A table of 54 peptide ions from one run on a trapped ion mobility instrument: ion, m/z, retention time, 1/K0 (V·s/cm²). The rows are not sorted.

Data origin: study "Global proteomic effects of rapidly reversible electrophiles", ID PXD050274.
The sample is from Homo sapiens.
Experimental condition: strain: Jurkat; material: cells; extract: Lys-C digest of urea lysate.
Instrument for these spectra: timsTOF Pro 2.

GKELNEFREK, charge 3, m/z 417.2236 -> 1/K0 0.710, RT 16.2 min
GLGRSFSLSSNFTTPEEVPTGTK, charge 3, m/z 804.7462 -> 1/K0 0.938, RT 34.1 min
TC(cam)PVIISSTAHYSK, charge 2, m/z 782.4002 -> 1/K0 1.112, RT 23.9 min
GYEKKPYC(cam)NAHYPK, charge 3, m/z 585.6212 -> 1/K0 0.869, RT 15.1 min
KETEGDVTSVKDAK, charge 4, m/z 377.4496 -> 1/K0 0.726, RT 13.9 min
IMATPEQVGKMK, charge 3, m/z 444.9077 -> 1/K0 0.795, RT 22.6 min
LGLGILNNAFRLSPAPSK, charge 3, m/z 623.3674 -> 1/K0 0.846, RT 42.0 min
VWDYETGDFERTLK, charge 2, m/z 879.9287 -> 1/K0 1.119, RT 32.8 min
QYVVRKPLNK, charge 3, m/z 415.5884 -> 1/K0 0.710, RT 15.9 min
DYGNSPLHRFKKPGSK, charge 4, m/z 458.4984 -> 1/K0 0.774, RT 18.4 min
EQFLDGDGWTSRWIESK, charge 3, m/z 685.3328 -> 1/K0 0.920, RT 38.6 min
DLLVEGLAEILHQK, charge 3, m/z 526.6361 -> 1/K0 0.839, RT 48.8 min
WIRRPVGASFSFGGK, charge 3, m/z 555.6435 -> 1/K0 0.868, RT 28.1 min
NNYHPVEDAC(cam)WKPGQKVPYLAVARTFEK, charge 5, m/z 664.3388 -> 1/K0 0.969, RT 32.1 min
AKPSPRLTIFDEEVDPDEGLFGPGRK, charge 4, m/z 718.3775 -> 1/K0 0.931, RT 35.9 min
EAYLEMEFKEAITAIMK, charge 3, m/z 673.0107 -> 1/K0 0.907, RT 52.8 min
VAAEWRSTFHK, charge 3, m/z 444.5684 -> 1/K0 0.737, RT 21.2 min
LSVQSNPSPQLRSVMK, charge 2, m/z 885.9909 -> 1/K0 1.111, RT 27.1 min
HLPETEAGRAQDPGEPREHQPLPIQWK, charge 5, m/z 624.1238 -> 1/K0 0.961, RT 26.4 min
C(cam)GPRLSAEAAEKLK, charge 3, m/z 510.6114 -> 1/K0 0.841, RT 21.4 min
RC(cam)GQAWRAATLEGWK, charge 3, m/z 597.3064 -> 1/K0 0.893, RT 27.2 min
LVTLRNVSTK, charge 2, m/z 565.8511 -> 1/K0 0.893, RT 21.5 min
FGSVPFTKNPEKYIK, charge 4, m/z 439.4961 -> 1/K0 0.816, RT 28.3 min
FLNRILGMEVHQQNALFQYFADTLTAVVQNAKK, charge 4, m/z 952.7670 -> 1/K0 1.120, RT 56.1 min
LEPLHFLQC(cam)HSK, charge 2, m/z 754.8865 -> 1/K0 1.037, RT 29.2 min
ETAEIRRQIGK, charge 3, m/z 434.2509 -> 1/K0 0.711, RT 15.6 min
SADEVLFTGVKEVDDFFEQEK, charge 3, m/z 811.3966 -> 1/K0 1.007, RT 49.1 min
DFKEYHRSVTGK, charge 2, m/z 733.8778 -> 1/K0 0.988, RT 16.0 min
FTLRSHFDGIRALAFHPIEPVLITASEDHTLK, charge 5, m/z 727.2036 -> 1/K0 1.011, RT 39.9 min
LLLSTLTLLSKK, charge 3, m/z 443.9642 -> 1/K0 0.783, RT 39.2 min
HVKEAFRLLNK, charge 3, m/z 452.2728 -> 1/K0 0.775, RT 21.1 min
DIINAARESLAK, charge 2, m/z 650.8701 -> 1/K0 0.985, RT 30.7 min
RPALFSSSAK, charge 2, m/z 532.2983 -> 1/K0 0.876, RT 19.8 min
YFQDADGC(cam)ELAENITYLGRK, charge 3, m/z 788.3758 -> 1/K0 0.999, RT 36.6 min
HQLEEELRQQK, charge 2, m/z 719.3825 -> 1/K0 1.007, RT 17.3 min
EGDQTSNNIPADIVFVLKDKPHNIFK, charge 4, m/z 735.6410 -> 1/K0 0.959, RT 40.7 min
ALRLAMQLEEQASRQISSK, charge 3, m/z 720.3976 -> 1/K0 0.980, RT 33.7 min
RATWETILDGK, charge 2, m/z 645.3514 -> 1/K0 0.946, RT 32.9 min
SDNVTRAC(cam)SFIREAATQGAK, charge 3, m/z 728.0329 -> 1/K0 0.977, RT 29.6 min
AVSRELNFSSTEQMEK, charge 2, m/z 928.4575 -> 1/K0 1.120, RT 25.6 min
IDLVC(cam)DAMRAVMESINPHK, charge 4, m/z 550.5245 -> 1/K0 0.836, RT 50.0 min
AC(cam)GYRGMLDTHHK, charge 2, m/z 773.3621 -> 1/K0 1.021, RT 17.1 min
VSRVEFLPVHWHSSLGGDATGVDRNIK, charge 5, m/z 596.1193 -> 1/K0 0.908, RT 31.4 min
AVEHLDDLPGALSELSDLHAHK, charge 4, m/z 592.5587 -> 1/K0 0.854, RT 36.8 min
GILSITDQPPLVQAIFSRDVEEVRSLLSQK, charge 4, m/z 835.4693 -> 1/K0 1.032, RT 55.9 min
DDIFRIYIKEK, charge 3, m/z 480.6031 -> 1/K0 0.759, RT 32.5 min
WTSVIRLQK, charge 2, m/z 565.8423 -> 1/K0 0.917, RT 27.7 min
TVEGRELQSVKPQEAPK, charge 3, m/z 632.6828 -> 1/K0 0.946, RT 19.7 min
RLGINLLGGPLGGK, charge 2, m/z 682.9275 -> 1/K0 1.003, RT 35.8 min
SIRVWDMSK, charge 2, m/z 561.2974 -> 1/K0 0.897, RT 27.2 min
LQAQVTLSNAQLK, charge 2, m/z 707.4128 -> 1/K0 1.012, RT 28.4 min
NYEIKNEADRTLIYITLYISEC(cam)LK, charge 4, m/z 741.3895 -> 1/K0 0.933, RT 53.9 min
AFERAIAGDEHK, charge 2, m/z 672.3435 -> 1/K0 0.964, RT 16.7 min
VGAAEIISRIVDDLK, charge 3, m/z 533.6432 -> 1/K0 0.844, RT 49.5 min